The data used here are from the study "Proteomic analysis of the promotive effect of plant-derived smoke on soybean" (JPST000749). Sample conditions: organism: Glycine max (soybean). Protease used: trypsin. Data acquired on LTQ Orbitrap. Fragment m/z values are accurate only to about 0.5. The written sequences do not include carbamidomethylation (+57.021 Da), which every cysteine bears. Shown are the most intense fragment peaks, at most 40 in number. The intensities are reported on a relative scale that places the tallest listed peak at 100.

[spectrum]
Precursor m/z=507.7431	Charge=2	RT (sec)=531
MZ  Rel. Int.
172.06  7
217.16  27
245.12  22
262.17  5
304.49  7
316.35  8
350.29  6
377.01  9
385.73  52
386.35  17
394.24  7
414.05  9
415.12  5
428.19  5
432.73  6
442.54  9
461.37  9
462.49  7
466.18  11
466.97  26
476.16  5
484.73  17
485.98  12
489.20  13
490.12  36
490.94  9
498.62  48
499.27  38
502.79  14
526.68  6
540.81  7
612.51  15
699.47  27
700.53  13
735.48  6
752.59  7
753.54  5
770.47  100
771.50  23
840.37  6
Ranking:
1) MIASGNHER: 99%
Chemical formula: C40H67N15O14S
Error: +0.4 ppm
Intensity explained: 57%
Bond coverage: 6 of 8
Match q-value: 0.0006
Observed mass: 1013.472 Da
Termini: one end was not made by the enzyme
Order not fixed by the main ion series: G5-H7
Fragment matches:
217.16 a2
245.12 b2
304.49 y2
316.35 b3
350.29 y6++
377.01 y7-H2O++
385.73 y7++
442.54 y8++
498.62 parent-H2O++
612.51 y5
699.47 y6
700.53 y6 M+1
752.59 y7-H2O
770.47 y7
771.50 y7 M+1
840.37 b8